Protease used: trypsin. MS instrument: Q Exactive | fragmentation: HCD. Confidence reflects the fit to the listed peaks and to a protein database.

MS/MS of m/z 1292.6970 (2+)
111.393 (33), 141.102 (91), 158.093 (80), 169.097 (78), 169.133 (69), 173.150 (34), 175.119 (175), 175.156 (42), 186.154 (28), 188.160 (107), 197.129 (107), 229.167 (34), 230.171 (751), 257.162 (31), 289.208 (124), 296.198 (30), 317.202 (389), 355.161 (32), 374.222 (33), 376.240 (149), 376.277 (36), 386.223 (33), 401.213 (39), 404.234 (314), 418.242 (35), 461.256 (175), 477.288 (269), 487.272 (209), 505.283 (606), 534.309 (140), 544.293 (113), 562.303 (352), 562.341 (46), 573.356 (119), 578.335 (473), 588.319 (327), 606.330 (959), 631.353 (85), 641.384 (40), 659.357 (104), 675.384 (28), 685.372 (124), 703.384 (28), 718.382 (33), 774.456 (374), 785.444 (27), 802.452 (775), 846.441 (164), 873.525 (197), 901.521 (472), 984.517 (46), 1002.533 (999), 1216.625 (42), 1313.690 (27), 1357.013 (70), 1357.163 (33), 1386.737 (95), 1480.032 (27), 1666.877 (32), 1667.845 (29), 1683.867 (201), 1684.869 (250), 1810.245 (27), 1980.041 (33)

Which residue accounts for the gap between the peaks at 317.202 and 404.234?
Difference 87.032, in line with serine (S) (residue mass 87.032).

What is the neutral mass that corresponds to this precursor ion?
Computed: 2583.379 Da. Method: (m/z − 1.00728) × 2.

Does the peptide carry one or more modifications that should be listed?
Yes, this peptide carries a TMT 6/10/11-plex tag on the N-terminus and deamidation on N14.

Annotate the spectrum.
175.12 [y1] | 418.24 [y4] | 631.35 [y7] | 718.38 [y8] | 846.44 [y10] | 1002.53 [y12] | 1216.63 [y14] | 1386.74 [y16] | 1683.87 [y19] | 317.20 [b1] | 404.23 [b2] | 505.28 [b3] | 606.33 [b4] | 703.38 [b5] | 802.45 [b6] | 901.52 [b7] | 158.09 [y1-NH3] | 257.16 [y2-NH3] | 401.21 [y4-NH3] | 984.52 [y12-H2O] | 386.22 [b2-H2O] | 487.27 [b3-H2O] | 588.32 [b4-H2O] | 685.37 [b5-H2O] | 289.21 [a1] | 376.24 [a2] | 477.29 [a3] | 578.34 [a4] | 675.38 [a5] | 774.46 [a6] | 873.53 [a7] | 141.10 [int. PA-CO] | 169.10 [int. PA] | 169.13 [int. PV-CO] | 197.13 [int. PV] | 296.20 [int. PVV] | 355.16 [int. PAEG] | 230.17 [tag ion] | 1684.87 [y19 iso1]

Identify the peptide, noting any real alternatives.
[+229.1629]-SSTTPVVPAEGLVN[+0.9840]GVGASGGVSGVR
Match confidence: near certain, 99%

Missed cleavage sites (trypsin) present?
None present.